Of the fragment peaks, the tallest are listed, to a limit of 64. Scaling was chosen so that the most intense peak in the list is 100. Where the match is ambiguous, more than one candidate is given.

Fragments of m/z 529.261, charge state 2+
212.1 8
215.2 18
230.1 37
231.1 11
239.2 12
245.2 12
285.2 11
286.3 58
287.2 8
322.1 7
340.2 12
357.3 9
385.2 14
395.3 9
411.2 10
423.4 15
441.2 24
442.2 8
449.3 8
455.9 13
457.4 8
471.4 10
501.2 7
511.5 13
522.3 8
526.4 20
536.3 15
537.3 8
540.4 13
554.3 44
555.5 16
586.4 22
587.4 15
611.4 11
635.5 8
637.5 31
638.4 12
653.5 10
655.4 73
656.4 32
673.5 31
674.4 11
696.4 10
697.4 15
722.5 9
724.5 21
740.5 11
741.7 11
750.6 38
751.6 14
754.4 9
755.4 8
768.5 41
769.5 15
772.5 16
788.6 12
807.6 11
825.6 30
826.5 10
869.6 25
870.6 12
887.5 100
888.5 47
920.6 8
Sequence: AVDVSDHTIT
How sure: confident
Elemental formula: C44H72N12O18
Backbone bonds with an ion: 7 of 9
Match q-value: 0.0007
Neutral mass: 1056.507 Da
Peptide ends: one end was not made by the enzyme
Residues whose order the peaks leave open: A1-V2, I9-T10
Peaks accounted for: 887.5 y8 | 286.3 b3 | 888.5 y8 M+1 | 673.5 y6 | 825.6 b8 | 869.6 y8-H2O | 586.4 y5 | 724.5 b7 | 772.5 y7 | 385.2 b4 | 870.6 y8-H2O M+1 | 807.6 b8-H2O | 674.4 y6 M+1 | 826.5 b8 M+1 | 471.4 y4 | 357.3 a4 | 920.6 b9-H2O

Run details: Origin (species): Arabidopsis thaliana. The sample: genotype: DCS4 overexpression (Flag tag); treatment: immunoprecipitation bait DCS4 (Flag tag). Proteolysis: trypsin. Data were collected with HCD fragmentation on Orbitrap Fusion. Fragment masses are of low resolution, good to about 0.5 m/z.